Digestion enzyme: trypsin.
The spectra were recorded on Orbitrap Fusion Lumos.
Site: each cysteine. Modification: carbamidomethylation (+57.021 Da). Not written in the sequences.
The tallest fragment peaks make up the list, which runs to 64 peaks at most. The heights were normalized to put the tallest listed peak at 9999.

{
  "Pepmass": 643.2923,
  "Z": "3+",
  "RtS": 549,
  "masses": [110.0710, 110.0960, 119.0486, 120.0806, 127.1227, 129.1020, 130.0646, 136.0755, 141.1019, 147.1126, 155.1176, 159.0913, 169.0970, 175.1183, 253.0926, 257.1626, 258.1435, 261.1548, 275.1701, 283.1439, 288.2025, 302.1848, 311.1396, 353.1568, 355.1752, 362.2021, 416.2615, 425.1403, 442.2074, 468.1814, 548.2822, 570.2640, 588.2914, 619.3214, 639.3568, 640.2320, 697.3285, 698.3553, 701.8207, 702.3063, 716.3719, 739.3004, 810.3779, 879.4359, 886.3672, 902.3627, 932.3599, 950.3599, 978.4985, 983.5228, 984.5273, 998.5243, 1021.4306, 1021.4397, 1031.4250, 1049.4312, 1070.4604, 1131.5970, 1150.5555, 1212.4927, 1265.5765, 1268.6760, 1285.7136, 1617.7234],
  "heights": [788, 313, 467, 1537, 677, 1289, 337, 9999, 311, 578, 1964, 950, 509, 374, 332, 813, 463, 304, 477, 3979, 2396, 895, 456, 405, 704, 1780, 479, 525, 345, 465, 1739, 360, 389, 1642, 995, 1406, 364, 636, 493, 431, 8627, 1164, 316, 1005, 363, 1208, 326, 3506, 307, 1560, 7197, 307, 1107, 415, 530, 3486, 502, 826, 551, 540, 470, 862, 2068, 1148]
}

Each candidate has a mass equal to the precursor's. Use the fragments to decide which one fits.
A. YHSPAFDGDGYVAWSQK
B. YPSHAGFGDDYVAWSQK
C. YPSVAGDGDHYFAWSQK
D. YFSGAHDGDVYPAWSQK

D - YFSGAHDGDVYPAWSQK. For the b and y ions, the match counts are 5 for A, 5 for B, 5 for C and 16 for D.

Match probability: 99%
Interpreted peaks: H immonium at 110.07; F immonium at 120.08; y1-H2O at 129.10; Y immonium at 136.08; internal PA-CO at 141.10; y1 at 147.11; W immonium at 159.09; internal PA at 169.10; internal HD at 253.09; y2-H2O at 257.16; y2-NH3 at 258.14; y2 at 275.17; a2 at 283.14; b2 at 311.14; internal SGAH at 353.16; internal PAW at 355.18; y3 at 362.20; internal HDGD at 425.14; internal PAWS at 442.21; y4 at 548.28; internal PAWSQ at 570.26; y5 at 619.32; y6-H2O at 698.36; y12(2+) at 701.82; y6 at 716.37; y7 at 879.44; b9-H2O at 932.36; b9 at 950.36; y8 at 978.50; a10 at 1021.44; b10-H2O at 1031.43; b10 at 1049.43; y10 at 1150.56; b11 at 1212.49; y11 at 1265.58; y15 at 1617.72